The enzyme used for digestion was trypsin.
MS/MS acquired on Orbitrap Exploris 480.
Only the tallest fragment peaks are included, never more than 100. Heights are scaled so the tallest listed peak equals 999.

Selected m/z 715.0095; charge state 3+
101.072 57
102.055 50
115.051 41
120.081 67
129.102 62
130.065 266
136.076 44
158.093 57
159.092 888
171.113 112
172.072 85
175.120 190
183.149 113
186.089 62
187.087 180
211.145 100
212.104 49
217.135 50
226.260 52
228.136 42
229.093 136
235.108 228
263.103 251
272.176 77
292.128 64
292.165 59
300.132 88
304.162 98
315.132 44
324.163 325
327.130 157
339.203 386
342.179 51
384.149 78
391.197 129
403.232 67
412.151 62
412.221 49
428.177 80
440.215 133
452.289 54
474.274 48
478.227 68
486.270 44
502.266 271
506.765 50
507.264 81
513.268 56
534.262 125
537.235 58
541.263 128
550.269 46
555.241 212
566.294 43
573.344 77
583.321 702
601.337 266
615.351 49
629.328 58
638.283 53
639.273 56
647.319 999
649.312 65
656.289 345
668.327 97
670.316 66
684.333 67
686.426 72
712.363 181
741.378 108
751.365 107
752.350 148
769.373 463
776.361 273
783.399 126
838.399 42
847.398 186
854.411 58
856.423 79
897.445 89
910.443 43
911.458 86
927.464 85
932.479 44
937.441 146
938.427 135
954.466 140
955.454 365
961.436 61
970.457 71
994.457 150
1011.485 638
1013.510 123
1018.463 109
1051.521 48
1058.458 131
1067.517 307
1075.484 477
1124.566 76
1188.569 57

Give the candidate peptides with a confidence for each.
TPDNIDIWIGGNAEPM(ox)VER (0.99)

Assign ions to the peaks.
y5 at 647.319, Imm-W at 159.092, y5-CH4SO at 583.321, y10-CH4SO at 1011.485, y10 at 1075.484, b7 at 769.373, b8 at 955.454, b6 at 656.289, y5^2 at 324.163, y6 at 776.361, int. PDNID at 555.241, y1 at 175.120, y7 at 847.398, y6-CH4SO at 712.363, int. PDN at 327.130, b7-NH3 at 752.350, b8-H2O at 937.441, y9-CH4SO at 954.466, int. GGN at 229.093, b8-NH3 at 938.427, int. PDNI at 440.215, y10-NH3 at 1058.458, b5 at 541.263, y7-CH4SO at 783.399, a2 at 171.113, y9 at 1018.463, a7 at 741.378, b7-H2O at 751.365, y2 at 304.162, int. PDNIDI at 668.327, y8-CH4SO at 897.445, int. GGNA at 300.132, a8 at 927.464, int. GN at 172.072, b4 at 428.177, y11-CH4SO at 1124.566, y3 at 403.232, int. NA at 186.089, y8 at 961.436, y5-CH4SO^2 at 292.165, y11 at 1188.569, y1-NH3 at 158.093, a5 at 513.268, b6-H2O at 638.283, int. IGGN at 342.179, Imm-E at 102.055, y4 at 550.269, int. NAE at 315.132, y4-CH4SO at 486.270, int. NI at 228.136, int. GG at 115.051